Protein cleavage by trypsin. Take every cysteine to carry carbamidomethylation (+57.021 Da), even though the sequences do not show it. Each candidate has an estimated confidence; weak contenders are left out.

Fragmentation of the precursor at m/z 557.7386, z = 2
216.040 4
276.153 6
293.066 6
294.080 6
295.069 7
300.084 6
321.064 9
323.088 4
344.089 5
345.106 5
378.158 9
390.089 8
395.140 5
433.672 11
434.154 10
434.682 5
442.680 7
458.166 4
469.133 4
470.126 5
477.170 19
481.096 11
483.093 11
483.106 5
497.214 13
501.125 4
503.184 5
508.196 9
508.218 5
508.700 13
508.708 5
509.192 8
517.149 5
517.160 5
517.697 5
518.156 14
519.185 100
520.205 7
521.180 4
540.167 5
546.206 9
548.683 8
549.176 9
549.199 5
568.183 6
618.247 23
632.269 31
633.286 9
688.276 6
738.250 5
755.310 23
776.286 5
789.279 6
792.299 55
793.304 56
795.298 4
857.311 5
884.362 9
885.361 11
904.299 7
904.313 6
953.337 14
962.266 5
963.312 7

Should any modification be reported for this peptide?
Modified: yes (phosphorylation on Y6).

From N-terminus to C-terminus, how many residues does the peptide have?
It contains 8 residues.

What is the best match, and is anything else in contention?
VMEHVY(+79.97)EK (confidence 99%)

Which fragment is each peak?
276.153 y2; 519.185 y3; 618.247 y4; 755.310 y5; 378.158 y5++; 884.362 y6; 442.680 y6++; 508.196 y7++; 497.214 b4; 433.672 y6-H2O++; 216.040 Y(ph) immonium

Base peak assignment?
m/z: 519.185 | Ion: y3 | Description: the last 3 residues (YEK), charge 1+

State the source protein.
WD repeat-containing protein 48 (WDR48, Q8TAF3), residues 596 to 603.